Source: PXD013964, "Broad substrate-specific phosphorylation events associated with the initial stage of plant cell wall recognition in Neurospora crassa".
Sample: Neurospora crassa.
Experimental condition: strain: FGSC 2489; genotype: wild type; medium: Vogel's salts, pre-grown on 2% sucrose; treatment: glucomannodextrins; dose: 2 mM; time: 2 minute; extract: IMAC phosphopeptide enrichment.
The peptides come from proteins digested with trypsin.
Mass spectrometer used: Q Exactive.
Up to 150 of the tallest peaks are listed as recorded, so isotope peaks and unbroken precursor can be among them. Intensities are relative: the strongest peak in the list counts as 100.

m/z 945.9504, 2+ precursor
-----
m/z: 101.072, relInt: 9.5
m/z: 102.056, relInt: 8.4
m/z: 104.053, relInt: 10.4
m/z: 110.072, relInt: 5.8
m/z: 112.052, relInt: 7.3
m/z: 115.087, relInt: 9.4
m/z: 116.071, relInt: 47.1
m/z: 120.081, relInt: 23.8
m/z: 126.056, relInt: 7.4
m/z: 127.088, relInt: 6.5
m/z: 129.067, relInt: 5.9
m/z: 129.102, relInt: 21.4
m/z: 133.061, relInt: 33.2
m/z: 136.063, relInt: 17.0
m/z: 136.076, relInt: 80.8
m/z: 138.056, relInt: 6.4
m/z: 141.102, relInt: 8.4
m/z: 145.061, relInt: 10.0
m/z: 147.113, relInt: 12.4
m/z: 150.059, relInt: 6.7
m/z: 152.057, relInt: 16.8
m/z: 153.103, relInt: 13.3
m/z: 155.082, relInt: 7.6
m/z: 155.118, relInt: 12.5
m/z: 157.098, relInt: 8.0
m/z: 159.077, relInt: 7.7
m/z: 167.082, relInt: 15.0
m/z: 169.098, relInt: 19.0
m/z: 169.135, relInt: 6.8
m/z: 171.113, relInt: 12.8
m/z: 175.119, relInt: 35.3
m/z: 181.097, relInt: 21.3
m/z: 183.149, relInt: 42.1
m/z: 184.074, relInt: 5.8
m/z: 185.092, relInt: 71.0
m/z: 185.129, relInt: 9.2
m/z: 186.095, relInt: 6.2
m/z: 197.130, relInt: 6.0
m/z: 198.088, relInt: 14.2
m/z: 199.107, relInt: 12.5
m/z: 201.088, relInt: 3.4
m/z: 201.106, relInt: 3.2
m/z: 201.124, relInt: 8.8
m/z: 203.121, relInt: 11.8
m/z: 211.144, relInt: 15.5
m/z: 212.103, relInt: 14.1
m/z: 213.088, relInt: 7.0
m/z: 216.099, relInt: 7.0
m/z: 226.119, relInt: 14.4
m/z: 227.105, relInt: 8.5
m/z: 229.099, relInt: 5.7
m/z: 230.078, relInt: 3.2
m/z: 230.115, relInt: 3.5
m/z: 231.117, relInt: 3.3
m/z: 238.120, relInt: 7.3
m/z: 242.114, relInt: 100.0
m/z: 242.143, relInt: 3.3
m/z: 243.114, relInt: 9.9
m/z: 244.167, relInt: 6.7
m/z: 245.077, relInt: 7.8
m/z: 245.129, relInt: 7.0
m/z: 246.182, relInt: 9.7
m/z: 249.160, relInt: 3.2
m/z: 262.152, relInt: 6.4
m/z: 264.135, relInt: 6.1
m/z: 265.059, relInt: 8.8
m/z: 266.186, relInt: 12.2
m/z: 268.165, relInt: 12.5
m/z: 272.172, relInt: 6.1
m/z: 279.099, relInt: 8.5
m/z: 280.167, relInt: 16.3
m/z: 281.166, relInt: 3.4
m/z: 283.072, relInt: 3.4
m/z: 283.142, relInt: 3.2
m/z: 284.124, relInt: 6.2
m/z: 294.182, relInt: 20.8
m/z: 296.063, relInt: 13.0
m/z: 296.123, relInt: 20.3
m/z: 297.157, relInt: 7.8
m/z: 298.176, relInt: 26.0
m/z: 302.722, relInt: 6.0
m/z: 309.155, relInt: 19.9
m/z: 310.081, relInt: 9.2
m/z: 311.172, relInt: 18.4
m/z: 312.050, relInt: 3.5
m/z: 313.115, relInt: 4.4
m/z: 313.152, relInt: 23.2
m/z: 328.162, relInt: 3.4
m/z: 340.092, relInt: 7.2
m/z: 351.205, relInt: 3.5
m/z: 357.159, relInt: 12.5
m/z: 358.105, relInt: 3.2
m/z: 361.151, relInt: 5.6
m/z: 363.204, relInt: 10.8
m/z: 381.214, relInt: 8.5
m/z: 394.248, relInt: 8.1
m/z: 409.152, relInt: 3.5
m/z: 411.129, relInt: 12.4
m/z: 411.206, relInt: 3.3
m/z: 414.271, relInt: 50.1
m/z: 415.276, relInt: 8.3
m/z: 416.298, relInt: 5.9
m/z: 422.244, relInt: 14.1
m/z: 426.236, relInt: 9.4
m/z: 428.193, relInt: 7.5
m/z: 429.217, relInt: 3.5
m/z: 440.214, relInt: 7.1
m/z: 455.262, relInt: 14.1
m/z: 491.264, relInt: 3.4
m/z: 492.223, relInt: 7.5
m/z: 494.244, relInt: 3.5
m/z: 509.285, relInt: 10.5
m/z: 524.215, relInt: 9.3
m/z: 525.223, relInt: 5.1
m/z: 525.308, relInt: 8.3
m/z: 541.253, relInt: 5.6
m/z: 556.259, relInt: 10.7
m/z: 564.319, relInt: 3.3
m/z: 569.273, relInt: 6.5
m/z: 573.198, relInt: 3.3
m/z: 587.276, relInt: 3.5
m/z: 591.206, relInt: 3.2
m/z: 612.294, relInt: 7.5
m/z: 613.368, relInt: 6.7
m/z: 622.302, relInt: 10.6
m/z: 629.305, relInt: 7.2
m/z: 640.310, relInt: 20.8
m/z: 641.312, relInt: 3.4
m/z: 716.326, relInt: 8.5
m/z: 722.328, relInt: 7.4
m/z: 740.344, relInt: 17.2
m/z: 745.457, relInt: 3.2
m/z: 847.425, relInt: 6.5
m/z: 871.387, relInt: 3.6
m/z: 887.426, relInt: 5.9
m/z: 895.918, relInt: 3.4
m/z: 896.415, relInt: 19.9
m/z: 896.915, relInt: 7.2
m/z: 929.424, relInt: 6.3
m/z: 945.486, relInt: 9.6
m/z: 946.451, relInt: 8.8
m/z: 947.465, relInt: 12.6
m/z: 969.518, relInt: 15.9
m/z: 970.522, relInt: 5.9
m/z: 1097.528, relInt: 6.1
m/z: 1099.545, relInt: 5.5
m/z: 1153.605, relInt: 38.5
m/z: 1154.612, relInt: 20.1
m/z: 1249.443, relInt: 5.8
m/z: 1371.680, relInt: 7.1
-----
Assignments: 147.113 is y1 +K; 246.182 is y2 +V; 414.271 is y4 +PA; 613.368 is y6 +AQ; 969.518 is y9 +PMQ; 1153.605 is y11 +PS; 1371.680 is y13 +SM; 129.067 is b2 +AG; 310.081 is b3 +T[Phospho]; 129.102 is y1-H2O; 525.308 is y5-NH3; 212.103 is b3-H3PO4; 309.155 is b4-H3PO4; 422.244 is b5-H3PO4; 640.310 is b7-H3PO4; 101.072 is a2; 104.053 is immonium M; 415.276 is y4 isotope; 641.312 is b7-H3PO4 isotope; 970.522 is y9 isotope; 1154.612 is y11 isotope
Matches:
  AGT[Phospho]PISMPSPMQAQPAVK	confident, 99%
Modified residues: phosphorylation on T3
Chemical formula: C78H132N21O27PS2
Theoretical neutral mass: 1889.8781 Da
Precursor error: +4.3 ppm
From protein: Uncharacterized protein (NCU05565, V5ILF0)
Organism: Neurospora crassa
Observed mass: 1889.886 Da